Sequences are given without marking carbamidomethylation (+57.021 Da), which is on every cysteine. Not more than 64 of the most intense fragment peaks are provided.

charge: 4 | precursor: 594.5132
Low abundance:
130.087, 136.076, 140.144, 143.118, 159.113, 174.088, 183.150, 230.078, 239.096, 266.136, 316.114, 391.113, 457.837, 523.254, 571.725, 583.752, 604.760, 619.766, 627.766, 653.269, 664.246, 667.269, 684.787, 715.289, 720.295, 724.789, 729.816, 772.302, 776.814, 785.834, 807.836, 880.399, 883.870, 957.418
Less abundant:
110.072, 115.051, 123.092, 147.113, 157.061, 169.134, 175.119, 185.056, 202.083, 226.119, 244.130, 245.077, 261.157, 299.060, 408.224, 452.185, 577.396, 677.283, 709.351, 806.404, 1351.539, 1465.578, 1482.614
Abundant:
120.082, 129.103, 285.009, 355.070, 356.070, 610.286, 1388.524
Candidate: SNDEAVKELTENNSPVSDFNK and a calcium ion in place of two protons (+37.947 Da), position not fixed by the fragments
Chance of being right: 90%
Precursor neutral mass: 2374.024 Da
Fragment assignments: 120.082 -> imm F, 129.103 -> y1-H2O, 130.087 -> y1-NH3, 147.113 -> y1, 174.088 -> a2, 185.056 -> b2-NH3, 202.083 -> b2, 244.130 -> y2-NH3, 261.157 -> y2, 316.114 -> int(DEA), 408.224 -> y3, 523.254 -> y4, 610.286 -> y5, 627.766 -> b11(2+), 684.787 -> b12(2+), 709.351 -> y6, 776.814 -> b14-NH3(2+), 806.404 -> y7, 807.836 -> y14-NH3(2+), 880.399 -> y15(2+), 1351.539 -> b12-NH3, 1465.578 -> b13-NH3, 1482.614 -> b13

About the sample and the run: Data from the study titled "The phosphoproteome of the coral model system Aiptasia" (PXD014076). Sample species: Exaiptasia diaphana. The sample: material: whole anemones; extract: TiO2 phosphopeptide enrichment after high pH fractionation. The proteins were cleaved with trypsin. Fragment peaks have been charge-reduced to 1+ wherever their charge could be determined.